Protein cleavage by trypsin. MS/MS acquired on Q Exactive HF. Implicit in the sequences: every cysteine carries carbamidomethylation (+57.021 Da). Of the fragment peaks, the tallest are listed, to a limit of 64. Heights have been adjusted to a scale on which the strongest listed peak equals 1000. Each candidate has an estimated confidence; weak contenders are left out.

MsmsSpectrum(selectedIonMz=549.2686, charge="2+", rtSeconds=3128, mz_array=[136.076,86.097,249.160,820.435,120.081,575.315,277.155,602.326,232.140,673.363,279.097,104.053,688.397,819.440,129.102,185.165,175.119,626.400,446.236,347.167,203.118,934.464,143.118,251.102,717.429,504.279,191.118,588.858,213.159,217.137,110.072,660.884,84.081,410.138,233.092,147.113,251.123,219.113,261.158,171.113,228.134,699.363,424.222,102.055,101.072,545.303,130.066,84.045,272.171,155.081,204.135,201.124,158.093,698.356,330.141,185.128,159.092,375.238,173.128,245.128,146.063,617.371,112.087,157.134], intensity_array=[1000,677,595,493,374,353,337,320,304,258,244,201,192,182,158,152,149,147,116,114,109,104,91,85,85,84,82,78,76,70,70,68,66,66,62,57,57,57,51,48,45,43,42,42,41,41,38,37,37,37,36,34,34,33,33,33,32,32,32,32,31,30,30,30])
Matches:
1) YDMLAELSR (99%)
Elemental formula: C47H76N12O16S
Share of listed intensity explained: 41%
Cleavages seen: 7 of 8
Precursor neutral mass: 1096.523 Da
Labelled peaks: y1 at 175.119, y3 at 375.238, y4 at 504.279, y5 at 575.315, y6 at 688.397, y7 at 819.440, y8 at 934.464, b2 at 279.097, b3 at 410.138, y1-NH3 at 158.093, y2-NH3 at 245.128, a2 at 251.102, immonium E-H2O at 84.045, immonium L/I at 86.097, immonium E at 102.055, immonium M at 104.053, immonium R-NH3 at 112.087, immonium Y at 136.076
Another precursor seems to contribute: YLFAGVVDGR (2+, m/z 548.79): y2 at 232.140, b2 at 277.155, y3 at 347.167, b3 at 424.222, y4 at 446.236, y5 at 545.303, y6 at 602.326, y7 at 673.363, y8 at 820.435